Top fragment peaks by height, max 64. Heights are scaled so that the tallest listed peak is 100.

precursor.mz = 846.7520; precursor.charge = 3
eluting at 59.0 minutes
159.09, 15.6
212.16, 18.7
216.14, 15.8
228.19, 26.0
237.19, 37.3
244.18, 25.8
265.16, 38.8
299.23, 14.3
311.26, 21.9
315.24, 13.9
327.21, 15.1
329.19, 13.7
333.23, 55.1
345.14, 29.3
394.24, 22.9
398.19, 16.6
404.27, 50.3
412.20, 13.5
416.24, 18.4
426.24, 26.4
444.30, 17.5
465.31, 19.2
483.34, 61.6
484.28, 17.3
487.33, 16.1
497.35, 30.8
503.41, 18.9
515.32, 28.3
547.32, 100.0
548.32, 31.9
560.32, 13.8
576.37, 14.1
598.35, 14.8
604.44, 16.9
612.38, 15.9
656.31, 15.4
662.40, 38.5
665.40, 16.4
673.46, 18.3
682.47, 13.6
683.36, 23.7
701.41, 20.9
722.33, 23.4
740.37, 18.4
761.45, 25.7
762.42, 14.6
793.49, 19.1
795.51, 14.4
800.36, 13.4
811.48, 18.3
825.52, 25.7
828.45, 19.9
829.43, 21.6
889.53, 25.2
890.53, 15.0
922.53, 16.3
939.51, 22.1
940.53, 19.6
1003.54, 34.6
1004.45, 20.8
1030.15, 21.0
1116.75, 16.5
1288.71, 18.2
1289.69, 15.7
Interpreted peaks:
237.19 a2+
265.16 b2+
465.31 b4+
547.32 y4+
548.32 y4+ M+1
612.38 b5+
662.40 y5+
665.40 b6-H2O+
683.36 b6+
722.33 b7-H2O+
740.37 b7+
761.45 y6+
762.42 y6+ M+1
793.49 b8-H2O+
811.48 b8+
825.52 b16++
889.53 y8+
890.53 y8+ M+1
922.53 b9-H2O+
1003.54 y9+
1004.45 y9+ M+1
1116.75 y10+
1288.71 y12+
1289.69 y12+ M+1
Peptide: TYLSFAGAEPNVTALNGAVDPM[Oxidation]QR
Estimated probability: 0.99
Runners-up: none
Modifications: oxidation on M22
Formula: C110H172N30O37S
Error: +4.8 ppm
Bond coverage: 13 of 23
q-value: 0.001
Protein: Uncharacterized protein (Tb11.47.0020, Q387C3)
Protein positions: 234-257
Species: Trypanosoma brucei
Residues whose order the peaks leave open: T1-Y2, L3-S4, E9-V12, T13-A14, G17-A18, P21-R24

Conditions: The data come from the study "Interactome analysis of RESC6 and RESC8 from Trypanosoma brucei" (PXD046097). Sampled organism(s): Trypanosoma brucei. The sample: strain: procyclic form 29-13; material: mitochondrial extract; extract: streptavidin pulldown of biotinylated proteins; genotype: RESC6-TurboID, RESC14 RNAi. Proteolysis: trypsin. The spectra come from Orbitrap Fusion Lumos, and fragmentation was by HCD. Low-resolution MS/MS; allow 0.5 m/z on fragment masses.